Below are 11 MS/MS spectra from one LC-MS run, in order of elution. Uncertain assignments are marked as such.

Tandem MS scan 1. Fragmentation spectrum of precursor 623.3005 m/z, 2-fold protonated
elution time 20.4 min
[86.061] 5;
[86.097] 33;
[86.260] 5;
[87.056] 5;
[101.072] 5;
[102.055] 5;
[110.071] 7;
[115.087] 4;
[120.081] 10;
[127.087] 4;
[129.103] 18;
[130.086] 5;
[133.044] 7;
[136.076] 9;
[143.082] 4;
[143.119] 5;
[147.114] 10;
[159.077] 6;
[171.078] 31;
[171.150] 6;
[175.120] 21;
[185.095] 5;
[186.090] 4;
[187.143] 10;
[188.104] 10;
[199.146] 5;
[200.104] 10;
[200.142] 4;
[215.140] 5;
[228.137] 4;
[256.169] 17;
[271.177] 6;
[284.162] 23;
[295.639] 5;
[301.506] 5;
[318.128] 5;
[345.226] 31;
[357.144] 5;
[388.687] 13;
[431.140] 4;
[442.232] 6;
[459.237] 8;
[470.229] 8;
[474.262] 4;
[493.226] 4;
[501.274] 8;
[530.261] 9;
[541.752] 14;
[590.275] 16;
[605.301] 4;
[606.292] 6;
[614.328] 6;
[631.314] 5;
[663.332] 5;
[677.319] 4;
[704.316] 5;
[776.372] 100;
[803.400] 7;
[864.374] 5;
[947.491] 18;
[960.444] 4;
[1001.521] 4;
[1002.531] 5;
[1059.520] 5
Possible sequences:
- GEP[Oxidation]GIP[Oxidation]GFP[Oxidation]GNR	65%
Observed mass: 1244.586 Da
What each peak is: 86.097 = L/I immonium, 87.056 = N immonium, 102.055 = E immonium, 120.081 = F immonium, 159.077 = a2, 175.120 = y1, 284.162 = int. P[Oxidation]GI, 357.144 = b4, 388.687 = y7++, 442.232 = a5, 459.237 = y4, 470.229 = b5, 530.261 = y10++, 606.292 = y5, 663.332 = y6, 776.372 = y7, 1059.520 = y10

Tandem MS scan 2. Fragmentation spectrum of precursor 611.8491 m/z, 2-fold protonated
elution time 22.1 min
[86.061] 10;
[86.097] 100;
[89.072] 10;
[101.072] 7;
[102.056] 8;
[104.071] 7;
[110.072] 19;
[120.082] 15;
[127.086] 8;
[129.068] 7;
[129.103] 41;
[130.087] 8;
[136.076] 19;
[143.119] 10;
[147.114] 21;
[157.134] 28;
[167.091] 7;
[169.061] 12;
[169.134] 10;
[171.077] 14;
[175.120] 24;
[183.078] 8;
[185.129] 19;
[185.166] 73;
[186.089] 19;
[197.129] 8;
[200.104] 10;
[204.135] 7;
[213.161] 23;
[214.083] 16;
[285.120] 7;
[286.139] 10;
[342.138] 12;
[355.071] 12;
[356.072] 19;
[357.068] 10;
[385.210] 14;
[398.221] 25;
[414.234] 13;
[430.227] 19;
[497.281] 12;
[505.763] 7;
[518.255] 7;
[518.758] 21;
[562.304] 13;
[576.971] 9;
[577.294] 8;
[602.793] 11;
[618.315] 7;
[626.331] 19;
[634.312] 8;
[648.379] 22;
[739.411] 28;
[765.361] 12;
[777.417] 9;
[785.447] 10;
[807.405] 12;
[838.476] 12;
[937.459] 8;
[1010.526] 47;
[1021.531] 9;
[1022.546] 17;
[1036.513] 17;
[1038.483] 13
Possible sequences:
- VLGDVIEVH[Carbamidomethyl]GK	90%
Elemental formula: C54H91N15O17 | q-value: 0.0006 | Observed mass: 1221.684 Da | Order taken from the database: G3-D4
What each peak is: 86.097 = L/I immonium, 102.056 = E immonium, 110.072 = H immonium, 129.103 = y1-H2O, 130.087 = y1-NH3, 147.114 = y1, 185.166 = a2, 204.135 = y2, 213.161 = b2, 286.139 = int. LGD, 385.210 = b4, 398.221 = y3, 497.281 = y4, 505.763 = y9++, 562.304 = y10++, 626.331 = y5, 739.411 = y6, 838.476 = y7, 1010.526 = y9

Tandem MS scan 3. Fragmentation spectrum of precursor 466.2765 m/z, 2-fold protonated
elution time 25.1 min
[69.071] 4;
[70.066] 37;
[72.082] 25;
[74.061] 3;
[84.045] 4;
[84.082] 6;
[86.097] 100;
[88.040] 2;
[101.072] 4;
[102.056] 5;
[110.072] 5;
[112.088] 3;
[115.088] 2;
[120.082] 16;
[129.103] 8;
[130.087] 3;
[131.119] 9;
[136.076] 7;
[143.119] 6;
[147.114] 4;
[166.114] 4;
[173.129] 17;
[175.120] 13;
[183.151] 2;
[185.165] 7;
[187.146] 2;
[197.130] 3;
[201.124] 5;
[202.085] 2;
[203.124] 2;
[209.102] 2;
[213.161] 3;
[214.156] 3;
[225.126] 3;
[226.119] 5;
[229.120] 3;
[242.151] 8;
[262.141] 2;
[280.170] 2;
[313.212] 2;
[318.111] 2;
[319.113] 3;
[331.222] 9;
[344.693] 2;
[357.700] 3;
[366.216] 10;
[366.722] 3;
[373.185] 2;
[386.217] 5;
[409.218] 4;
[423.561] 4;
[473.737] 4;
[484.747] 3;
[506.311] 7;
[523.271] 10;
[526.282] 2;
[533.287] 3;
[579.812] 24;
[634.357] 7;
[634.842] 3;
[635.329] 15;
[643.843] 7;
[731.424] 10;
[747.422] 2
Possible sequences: unknown
Observed mass: 930.538 Da

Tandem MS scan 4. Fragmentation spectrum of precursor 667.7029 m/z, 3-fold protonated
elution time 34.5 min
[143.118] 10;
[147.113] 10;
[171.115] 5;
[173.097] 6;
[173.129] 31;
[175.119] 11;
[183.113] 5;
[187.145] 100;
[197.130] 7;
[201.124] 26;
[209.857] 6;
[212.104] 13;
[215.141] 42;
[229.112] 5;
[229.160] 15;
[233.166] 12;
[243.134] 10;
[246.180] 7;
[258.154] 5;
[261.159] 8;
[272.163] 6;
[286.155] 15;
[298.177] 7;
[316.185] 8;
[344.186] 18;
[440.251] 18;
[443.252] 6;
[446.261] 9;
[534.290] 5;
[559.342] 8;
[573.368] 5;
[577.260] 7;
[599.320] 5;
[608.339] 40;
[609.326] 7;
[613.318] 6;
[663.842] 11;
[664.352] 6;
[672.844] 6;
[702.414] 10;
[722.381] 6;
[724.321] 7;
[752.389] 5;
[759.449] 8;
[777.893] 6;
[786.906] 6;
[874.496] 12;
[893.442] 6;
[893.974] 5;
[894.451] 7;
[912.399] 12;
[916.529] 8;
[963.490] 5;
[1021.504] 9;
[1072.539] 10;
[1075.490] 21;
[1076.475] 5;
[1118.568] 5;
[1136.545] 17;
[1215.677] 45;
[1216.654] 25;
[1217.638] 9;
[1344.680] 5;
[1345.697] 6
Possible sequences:
- TITLEVEPSDTIENVK[Methyl]AK	80%
Observed mass: 2000.087 Da
What each peak is: 147.113 = y1, 187.145 = a2, 197.130 = b2-H2O, 201.124 = y2-NH3, 215.141 = b2, 243.134 = int. LE, 298.177 = b3-H2O, 316.185 = b3, 573.368 = y5, 599.320 = y11-H2O++, 608.339 = y11++, 663.842 = y12-H2O++, 664.352 = y12-NH3++, 672.844 = y12++, 702.414 = y6, 722.381 = y13++, 777.893 = y14-H2O++, 786.906 = y14++, 893.974 = y16++, 916.529 = y8, 1215.677 = y11, 1344.680 = y12

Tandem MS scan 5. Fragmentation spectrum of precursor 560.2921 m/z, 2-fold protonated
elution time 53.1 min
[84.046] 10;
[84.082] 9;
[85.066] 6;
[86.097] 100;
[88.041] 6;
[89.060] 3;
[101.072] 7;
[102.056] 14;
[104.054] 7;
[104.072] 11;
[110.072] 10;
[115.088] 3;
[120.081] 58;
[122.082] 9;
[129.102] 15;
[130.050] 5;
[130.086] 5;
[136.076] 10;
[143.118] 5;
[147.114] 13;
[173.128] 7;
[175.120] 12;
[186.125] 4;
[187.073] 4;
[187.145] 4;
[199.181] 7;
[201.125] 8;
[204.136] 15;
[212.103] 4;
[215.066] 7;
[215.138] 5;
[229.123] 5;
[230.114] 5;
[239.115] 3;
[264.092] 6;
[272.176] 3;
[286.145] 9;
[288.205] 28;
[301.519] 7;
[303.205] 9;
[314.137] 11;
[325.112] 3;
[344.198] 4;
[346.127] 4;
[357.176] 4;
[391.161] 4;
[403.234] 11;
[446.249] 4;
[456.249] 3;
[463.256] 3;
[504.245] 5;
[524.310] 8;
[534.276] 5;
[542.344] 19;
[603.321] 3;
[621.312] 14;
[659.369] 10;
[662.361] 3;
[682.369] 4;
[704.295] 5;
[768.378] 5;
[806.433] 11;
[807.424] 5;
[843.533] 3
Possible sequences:
- [Formyl]-GEVFNELVGK	70%
Observed mass: 1118.570 Da
What each peak is: 84.046 = E-H2O immonium, 84.082 = K-NH3 immonium, 86.097 = L/I immonium, 102.056 = E immonium, 120.081 = F immonium, 129.102 = y1-H2O, 130.086 = y1-NH3, 147.114 = y1, 186.125 = y2-H2O, 187.073 = a2, 204.136 = y2, 215.066 = b2, 286.145 = a3, 303.205 = y3, 314.137 = b3, 391.161 = int. FNE, 456.249 = int. NELV, 504.245 = int. FNEL, 659.369 = y6, 704.295 = b6

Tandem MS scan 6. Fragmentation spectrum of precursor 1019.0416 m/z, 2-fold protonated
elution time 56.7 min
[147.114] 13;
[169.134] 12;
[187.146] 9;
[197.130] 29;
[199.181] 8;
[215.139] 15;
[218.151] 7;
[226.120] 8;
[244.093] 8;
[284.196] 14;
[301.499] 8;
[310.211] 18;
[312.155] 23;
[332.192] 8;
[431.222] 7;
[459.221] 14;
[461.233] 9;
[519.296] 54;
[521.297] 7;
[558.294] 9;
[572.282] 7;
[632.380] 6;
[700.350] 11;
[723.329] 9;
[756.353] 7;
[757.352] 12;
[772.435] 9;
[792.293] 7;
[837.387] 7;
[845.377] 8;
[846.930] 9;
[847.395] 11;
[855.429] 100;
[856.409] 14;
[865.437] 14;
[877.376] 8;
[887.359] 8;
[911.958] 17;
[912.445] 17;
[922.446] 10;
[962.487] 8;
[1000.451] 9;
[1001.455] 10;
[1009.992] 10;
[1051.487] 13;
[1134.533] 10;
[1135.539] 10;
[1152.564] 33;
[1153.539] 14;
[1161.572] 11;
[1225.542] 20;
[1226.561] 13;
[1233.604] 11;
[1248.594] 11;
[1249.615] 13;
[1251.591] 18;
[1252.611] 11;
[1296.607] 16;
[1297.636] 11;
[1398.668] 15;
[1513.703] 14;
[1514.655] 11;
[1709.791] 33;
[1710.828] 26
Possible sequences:
- ITLPVDFVTADK[Methyl]FDENAK	90%
Elemental formula: C93H145N21O30 | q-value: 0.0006 | Observed mass: 2036.069 Da | Order taken from the database: P4-V5, F7-V8, A10-D11, F13-D14
What each peak is: 147.114 = y1, 187.146 = a2, 197.130 = b2-H2O, 215.139 = b2, 218.151 = y2, 244.093 = int. EN, 310.211 = b3-H2O, 312.155 = int. PVD, 332.192 = y3, 459.221 = int. PVDF, 461.233 = y4, 558.294 = int. PVDFV, 723.329 = y6, 757.352 = y13++, 855.429 = y15++, 865.437 = y7, 911.958 = y16++, 962.487 = y17++, 1051.487 = y9, 1134.533 = y10-H2O, 1135.539 = y10-NH3, 1152.564 = y10, 1233.604 = y11-H2O, 1398.668 = y12, 1513.703 = y13

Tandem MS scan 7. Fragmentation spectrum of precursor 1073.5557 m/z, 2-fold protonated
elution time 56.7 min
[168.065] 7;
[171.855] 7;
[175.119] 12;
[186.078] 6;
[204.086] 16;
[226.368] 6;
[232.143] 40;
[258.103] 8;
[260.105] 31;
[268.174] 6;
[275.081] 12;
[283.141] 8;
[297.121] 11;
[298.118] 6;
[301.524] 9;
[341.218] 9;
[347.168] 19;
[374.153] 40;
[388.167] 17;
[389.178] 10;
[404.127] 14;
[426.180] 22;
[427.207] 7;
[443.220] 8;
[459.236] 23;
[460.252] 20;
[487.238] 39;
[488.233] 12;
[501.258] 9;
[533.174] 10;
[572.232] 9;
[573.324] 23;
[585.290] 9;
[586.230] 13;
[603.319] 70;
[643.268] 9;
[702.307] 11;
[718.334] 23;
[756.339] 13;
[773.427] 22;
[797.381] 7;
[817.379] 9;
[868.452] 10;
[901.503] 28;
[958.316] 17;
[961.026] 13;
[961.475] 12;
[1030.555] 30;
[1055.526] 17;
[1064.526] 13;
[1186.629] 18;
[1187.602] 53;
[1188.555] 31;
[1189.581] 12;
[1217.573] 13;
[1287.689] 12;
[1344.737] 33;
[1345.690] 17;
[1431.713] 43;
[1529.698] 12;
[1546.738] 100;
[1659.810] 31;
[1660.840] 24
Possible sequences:
- VC[Carbamidomethyl]NLIDSGTK[Formyl]EGASILLDGR	90%
Elemental formula: C89H152N26O33S | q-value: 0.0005 | Observed mass: 2145.097 Da | Order taken from the database: V1-C2, I5-S7, G12-I15
What each peak is: 175.119 = y1, 232.143 = y2, 260.105 = b2, 341.218 = int. NLI, 347.168 = y3, 374.153 = b3, 388.167 = int. C[Carbamidomethyl]NL, 443.220 = y4-NH3, 459.236 = a4, 460.252 = y4, 487.238 = b4, 573.324 = y5, 901.503 = y9, 1030.555 = y10, 1064.526 = precursor-H2O++, 1186.629 = y11, 1287.689 = y12, 1344.737 = y13

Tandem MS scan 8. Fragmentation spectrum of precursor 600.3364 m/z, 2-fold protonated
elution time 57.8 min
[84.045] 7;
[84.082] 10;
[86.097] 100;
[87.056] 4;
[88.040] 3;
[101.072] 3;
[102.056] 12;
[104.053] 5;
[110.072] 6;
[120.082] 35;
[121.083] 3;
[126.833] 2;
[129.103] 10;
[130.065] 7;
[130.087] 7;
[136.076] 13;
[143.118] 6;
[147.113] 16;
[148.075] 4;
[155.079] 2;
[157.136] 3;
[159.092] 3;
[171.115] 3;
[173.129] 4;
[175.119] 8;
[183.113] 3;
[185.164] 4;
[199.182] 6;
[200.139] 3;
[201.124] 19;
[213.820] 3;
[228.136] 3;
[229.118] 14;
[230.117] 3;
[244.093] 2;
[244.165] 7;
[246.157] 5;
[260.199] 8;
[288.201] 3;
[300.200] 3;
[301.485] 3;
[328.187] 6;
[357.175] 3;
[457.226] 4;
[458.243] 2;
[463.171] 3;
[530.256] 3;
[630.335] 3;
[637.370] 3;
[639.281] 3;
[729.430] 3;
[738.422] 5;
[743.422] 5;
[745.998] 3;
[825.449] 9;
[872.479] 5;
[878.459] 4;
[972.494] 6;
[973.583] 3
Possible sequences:
- [Formyl]-SLVEIADTVPK	80%
Observed mass: 1198.658 Da
What each peak is: 84.045 = E-H2O immonium, 84.082 = K-NH3 immonium, 86.097 = L/I immonium, 88.040 = a1, 102.056 = E immonium, 129.103 = y1-H2O, 130.087 = y1-NH3, 147.113 = y1, 201.124 = a2, 229.118 = b2, 244.165 = y2, 328.187 = b3, 457.226 = b4, 630.335 = y6, 743.422 = y7, 872.479 = y8

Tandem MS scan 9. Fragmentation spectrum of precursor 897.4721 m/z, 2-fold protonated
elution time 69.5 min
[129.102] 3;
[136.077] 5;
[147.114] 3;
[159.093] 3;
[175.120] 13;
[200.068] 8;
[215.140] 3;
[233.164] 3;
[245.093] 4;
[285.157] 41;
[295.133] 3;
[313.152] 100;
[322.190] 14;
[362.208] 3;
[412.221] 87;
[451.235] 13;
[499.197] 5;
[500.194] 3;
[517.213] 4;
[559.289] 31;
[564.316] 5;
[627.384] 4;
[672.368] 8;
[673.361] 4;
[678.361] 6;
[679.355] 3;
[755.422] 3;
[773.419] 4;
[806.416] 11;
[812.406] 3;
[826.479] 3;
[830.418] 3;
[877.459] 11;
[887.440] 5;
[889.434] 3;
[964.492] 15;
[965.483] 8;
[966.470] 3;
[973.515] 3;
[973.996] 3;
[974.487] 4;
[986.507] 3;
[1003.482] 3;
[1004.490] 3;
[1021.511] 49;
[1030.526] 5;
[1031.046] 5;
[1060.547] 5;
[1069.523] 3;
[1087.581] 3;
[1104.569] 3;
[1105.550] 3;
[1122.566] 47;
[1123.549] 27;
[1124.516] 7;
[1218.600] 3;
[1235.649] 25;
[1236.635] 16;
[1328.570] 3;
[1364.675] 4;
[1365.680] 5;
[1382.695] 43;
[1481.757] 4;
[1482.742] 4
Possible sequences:
- [Formyl]-GNLVFLTGSAQNIEFR	90%
Elemental formula: C80H124N22O25 | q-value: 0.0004 | Observed mass: 1792.930 Da | Order taken from the database: G1-N2
What each peak is: 175.120 = y1, 200.068 = b2, 215.140 = int. LT, 285.157 = a3, 313.152 = b3, 322.190 = y2, 362.208 = int. FLT, 412.221 = b4, 451.235 = y3, 559.289 = b5, 564.316 = y4, 672.368 = b6, 678.361 = y5, 755.422 = b7-H2O, 773.419 = b7, 806.416 = y6, 877.459 = y7, 964.492 = y8, 1003.482 = y9-H2O, 1004.490 = y9-NH3, 1021.511 = y9, 1122.566 = y10, 1218.600 = y11-NH3, 1235.649 = y11, 1364.675 = y12-H2O, 1365.680 = y12-NH3, 1382.695 = y12, 1481.757 = y13

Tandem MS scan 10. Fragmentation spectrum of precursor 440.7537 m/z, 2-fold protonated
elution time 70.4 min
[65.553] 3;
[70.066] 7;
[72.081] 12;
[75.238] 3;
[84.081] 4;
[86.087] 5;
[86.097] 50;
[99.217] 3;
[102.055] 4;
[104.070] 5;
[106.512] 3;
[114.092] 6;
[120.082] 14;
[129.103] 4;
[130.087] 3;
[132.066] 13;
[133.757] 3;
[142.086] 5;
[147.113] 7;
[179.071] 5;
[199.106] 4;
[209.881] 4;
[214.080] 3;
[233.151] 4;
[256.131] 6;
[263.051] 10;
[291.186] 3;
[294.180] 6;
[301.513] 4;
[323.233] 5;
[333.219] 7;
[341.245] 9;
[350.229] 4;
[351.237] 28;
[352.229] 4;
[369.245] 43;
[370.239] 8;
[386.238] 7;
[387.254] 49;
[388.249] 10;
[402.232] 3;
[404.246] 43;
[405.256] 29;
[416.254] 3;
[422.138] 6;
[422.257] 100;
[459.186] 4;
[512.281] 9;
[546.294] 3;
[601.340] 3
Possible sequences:
- [Formyl]-IGGIFAFK	65%
Observed mass: 879.493 Da
What each peak is: 84.081 = K-NH3 immonium, 86.097 = L/I immonium, 114.092 = a1, 120.082 = F immonium, 129.103 = y1-H2O, 130.087 = y1-NH3, 142.086 = b1, 147.113 = y1, 199.106 = b2, 256.131 = b3, 294.180 = y2, 512.281 = y4

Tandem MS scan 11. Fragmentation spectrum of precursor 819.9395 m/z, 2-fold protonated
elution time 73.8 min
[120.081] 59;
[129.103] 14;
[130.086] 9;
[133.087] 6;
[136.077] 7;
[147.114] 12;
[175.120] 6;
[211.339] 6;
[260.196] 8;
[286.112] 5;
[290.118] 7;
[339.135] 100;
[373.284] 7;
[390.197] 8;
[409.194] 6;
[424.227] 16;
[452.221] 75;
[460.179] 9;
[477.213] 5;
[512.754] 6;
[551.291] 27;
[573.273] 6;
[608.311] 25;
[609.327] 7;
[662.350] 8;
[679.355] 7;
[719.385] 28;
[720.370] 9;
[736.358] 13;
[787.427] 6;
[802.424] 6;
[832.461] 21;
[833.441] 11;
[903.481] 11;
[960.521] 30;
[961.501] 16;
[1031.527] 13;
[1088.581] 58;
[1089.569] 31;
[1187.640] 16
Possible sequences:
- [Formyl]-YFLVGAGAIGC[Carbamidomethyl]ELLK	90%
Elemental formula: C76H119N17O21S | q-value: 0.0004 | Observed mass: 1637.864 Da | Order taken from the database: Y1-F2, C11-E12
What each peak is: 120.081 = F immonium, 129.103 = y1-H2O, 130.086 = y1-NH3, 136.077 = Y immonium, 147.114 = y1, 260.196 = y2, 339.135 = b2, 373.284 = y3, 424.227 = a3, 452.221 = b3, 551.291 = b4, 608.311 = b5, 662.350 = y5, 679.355 = b6, 719.385 = y6, 736.358 = b7, 832.461 = y7, 903.481 = y8, 960.521 = y9, 1088.581 = y11, 1187.640 = y12

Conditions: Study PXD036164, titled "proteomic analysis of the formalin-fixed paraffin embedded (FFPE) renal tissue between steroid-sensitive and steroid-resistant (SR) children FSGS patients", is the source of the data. The sample originates from Homo sapiens. The sample: material: kidney biopsy, formalin-fixed paraffin-embedded; clinical group: focal segmental glomerulosclerosis (children). Peptides were generated by digestion with trypsin. Run on Q Exactive HF, fragmented with HCD.